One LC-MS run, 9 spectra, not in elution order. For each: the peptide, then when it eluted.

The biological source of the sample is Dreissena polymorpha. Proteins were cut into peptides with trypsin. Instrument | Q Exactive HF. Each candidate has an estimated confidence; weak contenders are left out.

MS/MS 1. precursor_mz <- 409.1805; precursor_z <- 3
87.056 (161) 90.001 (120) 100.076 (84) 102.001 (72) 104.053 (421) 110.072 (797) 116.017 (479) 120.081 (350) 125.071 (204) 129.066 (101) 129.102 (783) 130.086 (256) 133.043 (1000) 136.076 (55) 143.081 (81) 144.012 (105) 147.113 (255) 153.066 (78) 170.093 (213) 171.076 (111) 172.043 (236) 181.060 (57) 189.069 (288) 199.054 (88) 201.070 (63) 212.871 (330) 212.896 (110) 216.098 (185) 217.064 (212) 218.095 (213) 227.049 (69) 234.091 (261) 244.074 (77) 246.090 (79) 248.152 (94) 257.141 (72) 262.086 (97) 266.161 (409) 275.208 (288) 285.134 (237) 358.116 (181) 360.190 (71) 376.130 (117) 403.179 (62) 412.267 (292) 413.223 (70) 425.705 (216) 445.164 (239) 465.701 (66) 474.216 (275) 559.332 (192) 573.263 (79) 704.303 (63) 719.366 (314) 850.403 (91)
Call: C[Carbamidomethyl]TNMC[Carbamidomethyl]FHKK
Probability: 99%
Annotation: y1 147.113 | y2 275.208 | y3 412.267 | y4 559.332 | y5 719.366 | y5++ 360.190 | y6 850.403 | y6++ 425.705 | b2 262.086 | b3 376.130 | y1-H2O 129.102 | y1-NH3 130.086 | y7-NH3++ 474.216 | b2-H2O 244.074 | b3-H2O 358.116 | a1 133.043 | a2 234.091 | p-H2O+++ 403.179 | internal TN 216.098 | internal NM-CO 218.095 | internal NM 246.090 | internal FH-CO 257.141 | internal HK 266.161 | internal FH 285.134 | internal C[Carbamidomethyl]FH 445.164 | internal C[Carbamidomethyl]FHK 573.263 | imm(N) 87.056 | imm(M) 104.053 | imm(H) 110.072 | imm(F) 120.081
tR = 12.7 min

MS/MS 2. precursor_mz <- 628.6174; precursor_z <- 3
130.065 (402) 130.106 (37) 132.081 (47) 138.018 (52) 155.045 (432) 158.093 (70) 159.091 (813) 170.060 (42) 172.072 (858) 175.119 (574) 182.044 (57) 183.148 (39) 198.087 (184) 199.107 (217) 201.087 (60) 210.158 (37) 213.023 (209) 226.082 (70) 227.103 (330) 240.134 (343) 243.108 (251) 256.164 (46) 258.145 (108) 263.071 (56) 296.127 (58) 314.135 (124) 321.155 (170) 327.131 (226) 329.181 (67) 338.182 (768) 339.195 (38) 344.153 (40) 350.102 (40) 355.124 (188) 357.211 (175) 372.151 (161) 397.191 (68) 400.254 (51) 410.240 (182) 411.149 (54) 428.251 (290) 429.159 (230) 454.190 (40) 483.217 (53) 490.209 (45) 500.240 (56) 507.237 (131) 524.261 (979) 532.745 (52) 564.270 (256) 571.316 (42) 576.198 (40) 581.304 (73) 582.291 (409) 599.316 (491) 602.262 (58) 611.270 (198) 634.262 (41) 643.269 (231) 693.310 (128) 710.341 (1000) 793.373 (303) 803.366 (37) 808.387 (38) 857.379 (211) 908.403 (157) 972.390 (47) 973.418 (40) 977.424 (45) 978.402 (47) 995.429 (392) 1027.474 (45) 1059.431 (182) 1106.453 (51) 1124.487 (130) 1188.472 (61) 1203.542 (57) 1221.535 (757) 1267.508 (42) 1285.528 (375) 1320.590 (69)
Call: GNAEKVPESDM[Oxidation]WWYR
Probability: 99%
Annotation: y1 175.119 | y2 338.182 | y3 524.261 | y4 710.341 | y5 857.379 | y6 972.390 | y7 1059.431 | y8 1188.472 | y9 1285.528 | y9++ 643.269 | b2 172.072 | b3 243.108 | b4 372.151 | b5 500.240 | b6 599.316 | b10 1027.474 | y1-NH3 158.093 | y2-NH3 321.155 | y3-NH3 507.237 | y4-NH3 693.310 | y5-CH4SO 793.373 | y6-CH4SO 908.403 | y7-CH4SO 995.429 | y9-CH4SO 1221.535 | y9-H2O 1267.508 | y9-CH4SO++ 611.270 | y9-H2O++ 634.262 | b2-NH3 155.045 | b3-NH3 226.082 | b4-NH3 355.124 | b5-NH3 483.217 | b6-H2O 581.304 | b6-NH3 582.291 | b8-NH3 808.387 | a4 344.153 | a6 571.316 | internal PE-CO 199.107 | internal AE 201.087 | internal PE 227.103 | internal EK-H2O 240.134 | internal EK 258.145 | internal DM[Oxidation] 263.071 | internal PES 314.135 | internal AEK 329.181 | internal SDM[Oxidation] 350.102 | internal EKV 357.211 | internal AEKV 428.251 | internal PESD 429.159 | internal PESDM[Oxidation] 576.198 | imm(W) 159.091
tR = 55.1 min

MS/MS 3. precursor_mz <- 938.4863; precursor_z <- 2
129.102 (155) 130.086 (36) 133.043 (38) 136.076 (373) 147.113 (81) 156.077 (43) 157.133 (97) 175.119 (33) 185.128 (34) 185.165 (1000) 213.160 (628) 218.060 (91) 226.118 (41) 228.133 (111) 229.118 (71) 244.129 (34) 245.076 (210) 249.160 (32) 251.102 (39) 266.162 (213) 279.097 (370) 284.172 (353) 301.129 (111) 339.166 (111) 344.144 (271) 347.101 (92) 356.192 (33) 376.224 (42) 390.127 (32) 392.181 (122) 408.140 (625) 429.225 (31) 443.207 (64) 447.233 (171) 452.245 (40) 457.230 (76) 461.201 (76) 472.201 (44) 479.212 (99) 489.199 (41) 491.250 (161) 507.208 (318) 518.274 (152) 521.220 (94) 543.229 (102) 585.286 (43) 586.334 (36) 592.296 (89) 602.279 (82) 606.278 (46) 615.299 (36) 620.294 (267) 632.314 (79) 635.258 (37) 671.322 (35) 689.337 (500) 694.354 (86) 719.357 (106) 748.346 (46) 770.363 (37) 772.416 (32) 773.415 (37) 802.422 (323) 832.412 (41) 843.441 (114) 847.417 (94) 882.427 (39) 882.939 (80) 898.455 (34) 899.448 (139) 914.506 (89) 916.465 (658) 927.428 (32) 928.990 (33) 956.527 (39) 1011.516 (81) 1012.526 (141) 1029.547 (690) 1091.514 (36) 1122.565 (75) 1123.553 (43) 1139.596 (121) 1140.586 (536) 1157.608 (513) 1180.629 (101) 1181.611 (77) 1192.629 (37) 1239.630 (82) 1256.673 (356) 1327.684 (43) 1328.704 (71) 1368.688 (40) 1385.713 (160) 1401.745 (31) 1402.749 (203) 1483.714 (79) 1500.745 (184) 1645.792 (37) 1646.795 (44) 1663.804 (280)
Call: VIYDEVQLNLGNAYHK
Probability: 99%
Annotation: y1 147.113 | y2 284.172 | y3 447.233 | y4 518.274 | y5 632.314 | y6 689.337 | y7 802.422 | y8 916.465 | y9 1029.547 | y10 1157.608 | y11 1256.673 | y12 1385.713 | y13 1500.745 | y14 1663.804 | y14++ 832.412 | b2 213.160 | b3 376.224 | b4 491.250 | b5 620.294 | b6 719.357 | b7 847.417 | y1-H2O 129.102 | y1-NH3 130.086 | y2-H2O 266.162 | y3-H2O 429.225 | y9-NH3 1012.526 | y10-NH3 1140.586 | y12-NH3 1368.688 | y13-NH3 1483.714 | y14-H2O 1645.792 | y14-NH3 1646.795 | b5-H2O 602.279 | a2 185.165 | a5 592.296 | internal VQ 228.133 | internal EV 229.118 | internal DE 245.076 | internal YD-CO 251.102 | internal YD 279.097 | internal YH 301.129 | internal DEV 344.144 | internal QLN 356.192 | internal YDE-H2O 390.127 | internal IYD 392.181 | internal YDE 408.140 | internal DEVQ 472.201 | internal YDEV 507.208 | imm(Y) 136.076
tR = 63.6 min

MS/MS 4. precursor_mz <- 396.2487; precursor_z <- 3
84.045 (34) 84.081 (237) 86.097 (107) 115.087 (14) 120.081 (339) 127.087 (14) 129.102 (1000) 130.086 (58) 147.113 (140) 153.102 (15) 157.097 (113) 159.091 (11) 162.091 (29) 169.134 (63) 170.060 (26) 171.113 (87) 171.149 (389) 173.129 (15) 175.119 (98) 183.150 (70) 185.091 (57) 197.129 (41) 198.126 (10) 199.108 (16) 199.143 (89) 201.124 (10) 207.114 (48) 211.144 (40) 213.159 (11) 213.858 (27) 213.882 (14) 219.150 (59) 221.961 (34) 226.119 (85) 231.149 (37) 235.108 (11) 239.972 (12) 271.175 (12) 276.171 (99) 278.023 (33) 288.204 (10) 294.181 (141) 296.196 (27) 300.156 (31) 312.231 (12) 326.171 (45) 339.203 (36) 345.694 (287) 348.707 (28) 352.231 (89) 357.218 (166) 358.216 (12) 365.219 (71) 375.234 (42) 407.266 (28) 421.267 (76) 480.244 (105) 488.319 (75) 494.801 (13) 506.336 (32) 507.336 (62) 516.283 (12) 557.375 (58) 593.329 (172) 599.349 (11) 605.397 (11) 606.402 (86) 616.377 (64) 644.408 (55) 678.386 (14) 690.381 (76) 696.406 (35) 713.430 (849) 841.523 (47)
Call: VVFKPQLSIR
Probability: 99%
Annotation: y1 175.119 | y2 288.204 | y3 375.234 | y4 488.319 | y5 616.377 | y6 713.430 | y6++ 357.218 | y7 841.523 | y7++ 421.267 | y8++ 494.801 | b2 199.143 | y2-NH3 271.175 | y5-NH3 599.349 | y6-NH3 696.406 | y6-NH3++ 348.707 | a2 171.149 | internal PQL 339.203 | imm(Q-NH3) 84.045 | imm(K-NH3) 84.081 | imm(L/I) 86.097 | imm(F) 120.081
tR = 50.6 min

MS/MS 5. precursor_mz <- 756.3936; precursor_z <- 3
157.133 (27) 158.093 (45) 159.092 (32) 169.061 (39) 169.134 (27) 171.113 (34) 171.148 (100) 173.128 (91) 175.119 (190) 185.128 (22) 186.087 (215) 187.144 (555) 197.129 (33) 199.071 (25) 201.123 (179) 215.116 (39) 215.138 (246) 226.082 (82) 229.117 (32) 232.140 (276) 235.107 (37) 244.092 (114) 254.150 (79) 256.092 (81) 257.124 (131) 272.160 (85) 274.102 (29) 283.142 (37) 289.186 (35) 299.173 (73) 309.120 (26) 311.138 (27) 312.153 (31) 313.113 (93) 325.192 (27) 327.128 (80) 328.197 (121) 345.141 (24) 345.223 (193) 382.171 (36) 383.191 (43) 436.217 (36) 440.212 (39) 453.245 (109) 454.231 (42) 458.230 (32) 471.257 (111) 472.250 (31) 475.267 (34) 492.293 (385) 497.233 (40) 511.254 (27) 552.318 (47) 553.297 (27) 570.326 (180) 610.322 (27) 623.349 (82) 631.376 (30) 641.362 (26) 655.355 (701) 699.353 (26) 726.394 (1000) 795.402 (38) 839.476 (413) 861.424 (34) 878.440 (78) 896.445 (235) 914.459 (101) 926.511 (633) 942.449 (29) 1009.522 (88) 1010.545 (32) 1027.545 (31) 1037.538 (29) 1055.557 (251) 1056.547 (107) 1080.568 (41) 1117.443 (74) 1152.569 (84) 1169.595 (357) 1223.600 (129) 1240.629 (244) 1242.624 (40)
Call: TLGQAVADGTIANESLAYFLGR
Probability: 99%
Annotation: y1 175.119 | y2 232.140 | y3 345.223 | y4 492.293 | y5 655.355 | y6 726.394 | y7 839.476 | y8 926.511 | y9 1055.557 | y10 1169.595 | y11 1240.629 | b2 215.138 | b3 272.160 | b5 471.257 | b6 570.326 | b7 641.362 | b10 914.459 | b11 1027.545 | y1-NH3 158.093 | y2-NH3 215.116 | y3-NH3 328.197 | y4-NH3 475.267 | y9-H2O 1037.538 | y10-NH3 1152.569 | y11-NH3 1223.600 | b2-H2O 197.129 | b3-H2O 254.150 | b4-NH3 383.191 | b5-H2O 453.245 | b5-NH3 454.231 | b6-H2O 552.318 | b6-NH3 553.297 | b7-H2O 623.349 | b9-H2O 795.402 | b10-H2O 896.445 | b11-H2O 1009.522 | b12-H2O 1080.568 | a2 187.144 | internal IA-CO 157.133 | internal LG 171.113 | internal SL-CO 173.128 | internal IA 185.128 | internal GQ 186.087 | internal SL 201.123 | internal NE-H2O 226.082 | internal AY 235.107 | internal NE 244.092 | internal DGT-H2O 256.092 | internal GQA 257.124 | internal DGT 274.102 | internal YF-CO 283.142 | internal LGQ 299.173 | internal YF 311.138 | internal ADGT 345.141
tR = 86.5 min

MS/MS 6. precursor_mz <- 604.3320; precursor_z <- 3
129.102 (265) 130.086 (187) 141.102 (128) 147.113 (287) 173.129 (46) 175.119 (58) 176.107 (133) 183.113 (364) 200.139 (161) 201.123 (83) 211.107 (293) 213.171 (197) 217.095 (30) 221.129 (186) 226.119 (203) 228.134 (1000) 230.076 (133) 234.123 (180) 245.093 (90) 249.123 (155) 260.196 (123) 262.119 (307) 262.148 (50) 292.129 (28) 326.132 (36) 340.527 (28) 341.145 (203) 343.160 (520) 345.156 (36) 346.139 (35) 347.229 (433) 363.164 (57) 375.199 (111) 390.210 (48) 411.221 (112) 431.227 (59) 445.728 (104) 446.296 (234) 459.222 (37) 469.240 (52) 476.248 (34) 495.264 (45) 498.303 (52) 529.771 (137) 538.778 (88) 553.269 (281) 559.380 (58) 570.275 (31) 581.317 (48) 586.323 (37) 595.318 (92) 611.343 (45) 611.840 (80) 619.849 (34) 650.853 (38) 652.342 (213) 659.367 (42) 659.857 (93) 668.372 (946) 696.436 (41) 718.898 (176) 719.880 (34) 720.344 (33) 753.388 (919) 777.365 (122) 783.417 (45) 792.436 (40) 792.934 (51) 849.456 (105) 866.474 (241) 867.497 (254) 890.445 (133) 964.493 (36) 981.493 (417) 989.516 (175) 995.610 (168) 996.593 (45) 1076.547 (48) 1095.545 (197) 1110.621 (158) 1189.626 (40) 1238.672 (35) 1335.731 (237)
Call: INFTPQDKGNHIVSIK
Probability: 99%
Annotation: y1 147.113 | y2 260.196 | y3 347.229 | y4 446.296 | y5 559.380 | y6 696.436 | y8 867.497 | y9 995.610 | y9++ 498.303 | y10 1110.621 | y11 1238.672 | y11++ 619.849 | y12 1335.731 | y12++ 668.372 | y13++ 718.898 | y14++ 792.436 | y15++ 849.456 | b2 228.134 | b3 375.199 | b4 476.248 | y1-H2O 129.102 | y1-NH3 130.086 | y11-NH3++ 611.343 | y12-H2O++ 659.367 | y12-NH3++ 659.857 | y14-H2O++ 783.417 | b2-NH3 211.107 | b4-NH3 459.222 | a2 200.139 | internal SI-CO 173.129 | internal SI-H2O 183.113 | internal SI 201.123 | internal FT-CO 221.129 | internal PQ 226.119 | internal NF-CO 234.123 | internal FT 249.123 | internal NF 262.119 | internal PQD 341.145 | internal NFT-H2O 345.156 | internal NFT 363.164 | internal PQDK 469.240 | y14++ isotope 792.934
Looks chimeric with: INDITVYQSR/2 at m/z 604.82, with y1 175.119 | y2 262.148 | b3 343.160 | y3 390.210 | y4 553.269 | y5 652.342 | y6 753.388 | y7 866.474 | y8 981.493 | y9 1095.545
tR = 43.5 min

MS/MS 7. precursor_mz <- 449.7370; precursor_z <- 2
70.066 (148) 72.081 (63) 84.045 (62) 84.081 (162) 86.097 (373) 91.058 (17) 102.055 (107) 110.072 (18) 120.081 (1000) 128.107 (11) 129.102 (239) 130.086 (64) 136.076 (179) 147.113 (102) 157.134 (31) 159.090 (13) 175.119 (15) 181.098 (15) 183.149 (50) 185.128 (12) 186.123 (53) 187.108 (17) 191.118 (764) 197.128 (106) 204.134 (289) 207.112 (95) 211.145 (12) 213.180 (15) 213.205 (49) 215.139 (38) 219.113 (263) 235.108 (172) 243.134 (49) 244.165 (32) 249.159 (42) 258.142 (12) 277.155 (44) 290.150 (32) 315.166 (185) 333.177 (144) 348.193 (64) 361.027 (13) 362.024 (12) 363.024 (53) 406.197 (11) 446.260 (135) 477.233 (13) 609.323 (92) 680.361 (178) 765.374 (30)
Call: AFAYLEGK
Probability: 99%
Annotation: y1 147.113 | y2 204.134 | y3 333.177 | y4 446.260 | y5 609.323 | y6 680.361 | b2 219.113 | b3 290.150 | y1-H2O 129.102 | y1-NH3 130.086 | y2-H2O 186.123 | y2-NH3 187.108 | y3-H2O 315.166 | a2 191.118 | internal AY-CO 207.112 | internal LE-CO 215.139 | internal AY 235.108 | internal LE 243.134 | internal YL-CO 249.159 | internal YL 277.155 | internal AYL 348.193 | internal YLE 406.197 | internal AYLE 477.233 | imm(E-H2O) 84.045 | imm(K-NH3) 84.081 | imm(L/I) 86.097 | imm(E) 102.055 | imm(F) 120.081 | imm(Y) 136.076
tR = 48.1 min

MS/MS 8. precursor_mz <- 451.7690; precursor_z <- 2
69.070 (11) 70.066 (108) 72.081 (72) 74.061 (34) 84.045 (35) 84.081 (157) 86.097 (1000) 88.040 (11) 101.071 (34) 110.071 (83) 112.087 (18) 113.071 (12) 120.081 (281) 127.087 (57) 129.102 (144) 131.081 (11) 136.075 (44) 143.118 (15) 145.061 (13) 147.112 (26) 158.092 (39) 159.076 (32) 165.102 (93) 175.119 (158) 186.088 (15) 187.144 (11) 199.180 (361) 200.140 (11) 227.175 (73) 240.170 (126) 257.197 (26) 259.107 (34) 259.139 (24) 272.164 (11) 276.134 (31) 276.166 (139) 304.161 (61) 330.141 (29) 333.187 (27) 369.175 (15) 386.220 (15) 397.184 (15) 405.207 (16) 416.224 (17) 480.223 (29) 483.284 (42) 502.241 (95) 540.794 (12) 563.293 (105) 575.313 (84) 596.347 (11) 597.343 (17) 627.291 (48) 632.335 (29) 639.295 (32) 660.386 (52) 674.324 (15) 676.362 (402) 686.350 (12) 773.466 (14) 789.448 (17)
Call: IITGIETR
Probability: 98%
Annotation: y1 175.119 | y2 276.166 | y3 405.207 | y5 575.313 | y6 676.362 | y7 789.448 | b2 227.175 | y1-NH3 158.092 | y2-NH3 259.139 | y7-H2O++ 386.220 | a2 199.180 | internal TG-CO 131.081 | internal TG 159.076 | imm(T) 74.061 | imm(E-H2O) 84.045 | imm(L/I) 86.097 | imm(R-NH3) 112.087
tR = 38.9 min

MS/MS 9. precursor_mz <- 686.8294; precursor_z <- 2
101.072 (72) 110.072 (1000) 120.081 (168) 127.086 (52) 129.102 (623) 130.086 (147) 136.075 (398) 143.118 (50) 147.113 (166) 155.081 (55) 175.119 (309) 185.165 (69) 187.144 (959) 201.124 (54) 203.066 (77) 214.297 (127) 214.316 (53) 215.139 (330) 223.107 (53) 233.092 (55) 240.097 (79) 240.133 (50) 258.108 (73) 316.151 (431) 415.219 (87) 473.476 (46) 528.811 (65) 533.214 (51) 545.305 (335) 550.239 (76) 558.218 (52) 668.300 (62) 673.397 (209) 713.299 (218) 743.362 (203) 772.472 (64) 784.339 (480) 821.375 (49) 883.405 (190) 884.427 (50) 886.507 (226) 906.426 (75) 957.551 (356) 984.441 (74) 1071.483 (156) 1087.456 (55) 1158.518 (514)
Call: TISSTVAYTC[Carbamidomethyl]NR
Probability: 99%
Annotation: y1 175.119 | y4 550.239 | y5 713.299 | y6 784.339 | y7 883.405 | y9 1071.483 | y10 1158.518 | b2 215.139 | y4-NH3 533.214 | a2 187.144 | internal IS 201.124 | imm(Y) 136.075
tR = 36.2 min